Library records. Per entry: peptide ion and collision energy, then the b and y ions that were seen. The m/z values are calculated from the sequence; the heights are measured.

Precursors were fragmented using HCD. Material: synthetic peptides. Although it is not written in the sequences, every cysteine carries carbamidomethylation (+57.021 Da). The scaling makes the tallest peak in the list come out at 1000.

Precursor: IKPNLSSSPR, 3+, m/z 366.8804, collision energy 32
136.59 (10) = y2 2+
175.12 (280) = y1
242.19 (50) = b2
272.17 (290) = y2
359.20 (240) = y3
429.23 (60) = y8 2+
446.24 (1000) = y4
453.28 (90) = b4
493.27 (70) = y9 2+
533.27 (720) = y5
566.37 (10) = b5
646.35 (110) = y6
760.39 (120) = y7
857.45 (120) = y8

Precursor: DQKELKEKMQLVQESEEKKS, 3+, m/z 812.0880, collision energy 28
234.14 (600) = y2
244.09 (400) = b2
362.24 (400) = y3
501.23 (400) = b4
629.83 (400) = b10 2+
686.37 (600) = b11 2+
707.36 (200) = y6
735.90 (1000) = b12 2+
799.93 (200) = b13 2+
836.40 (400) = y7
864.45 (200) = b14 2+
964.46 (800) = y8
967.52 (200) = y16 2+
972.49 (200) = b16 2+
1032.04 (600) = y17 2+
1037.01 (600) = b17 2+
1063.53 (400) = y9
1096.09 (400) = y18 2+
1101.06 (400) = b18 2+

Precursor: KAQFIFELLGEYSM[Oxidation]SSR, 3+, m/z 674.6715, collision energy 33
175.12 (150) = y1
200.14 (20) = b2
262.15 (70) = y2
292.13 (20) = y5 2+
328.20 (60) = b3
349.18 (150) = y3
373.66 (120) = y6 2+
432.73 (70) = b7 2+
475.27 (70) = b4
489.28 (20) = b8 2+
496.22 (110) = y4
523.23 (30) = y9 2+
583.25 (460) = y5
588.35 (330) = b5
735.42 (240) = b6
746.31 (530) = y6
864.46 (870) = b7
875.36 (210) = y7
932.38 (1000) = y8
977.55 (700) = b8
1045.46 (150) = y9
1090.63 (80) = b9
1147.65 (20) = b10
1158.55 (30) = y10
1276.69 (60) = b11

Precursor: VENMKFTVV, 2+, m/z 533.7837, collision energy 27
118.09 (940) = y1
217.15 (310) = y2
229.12 (1000) = b2
343.16 (200) = b3
749.37 (170) = b6
838.45 (740) = y7
850.41 (810) = b7
949.48 (600) = b8
967.49 (270) = y8

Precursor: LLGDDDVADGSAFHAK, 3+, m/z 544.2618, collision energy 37
147.11 (80) = y1
218.15 (170) = y2
227.18 (250) = b2
284.20 (30) = b3
287.16 (10) = y5 2+
330.68 (40) = y6 2+
355.21 (640) = y3
359.19 (50) = y7 2+
399.22 (60) = b4
416.70 (30) = y8 2+
452.22 (20) = y9 2+
501.75 (10) = y10 2+
502.28 (280) = y4
514.25 (90) = b5
573.31 (230) = y5
629.28 (180) = b6
660.35 (140) = y6
702.80 (10) = y14 2+
717.37 (650) = y7
728.35 (50) = b7
759.35 (10) = y15 2+
832.39 (710) = y8
903.43 (1000) = y9
1002.50 (130) = y10
1117.53 (40) = y11
1232.55 (30) = y12

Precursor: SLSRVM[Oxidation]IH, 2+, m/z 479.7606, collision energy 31
156.08 (1000) = y1
201.12 (90) = b2
269.16 (100) = y2
272.17 (10) = b5 2+
345.68 (50) = b6 2+
379.70 (20) = y6 2+
436.24 (30) = y7 2+
444.26 (70) = b4
543.32 (70) = b5
690.36 (200) = b6
758.40 (120) = y6
803.44 (200) = b7

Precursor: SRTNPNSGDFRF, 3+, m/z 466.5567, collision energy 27
166.09 (60) = y1
230.12 (10) = b4 2+
244.14 (20) = b2
278.65 (40) = b5 2+
292.64 (20) = y4 2+
322.19 (60) = y2
335.67 (40) = b6 2+
345.19 (20) = b3
364.67 (20) = y6 2+
379.18 (100) = b7 2+
459.23 (1000) = b4
469.26 (450) = y3
470.22 (80) = y8 2+
556.28 (10) = b5
584.28 (210) = y4
641.30 (290) = y5
670.33 (130) = b6
728.34 (370) = y6
842.38 (60) = y7

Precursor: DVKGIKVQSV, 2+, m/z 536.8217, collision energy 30
118.09 (50) = y1
205.12 (250) = y2
215.10 (110) = b2
333.18 (60) = y3
343.20 (30) = b3
400.22 (70) = b4
429.77 (1000) = y8 2+
432.25 (40) = y4
434.77 (80) = b8 2+
478.28 (70) = b9 2+
479.31 (500) = y9 2+
513.30 (150) = b5
560.34 (150) = y5
641.40 (40) = b6
673.42 (70) = y6
730.45 (650) = y7
740.47 (60) = b7
858.54 (250) = y8
868.53 (110) = b8
955.56 (20) = b9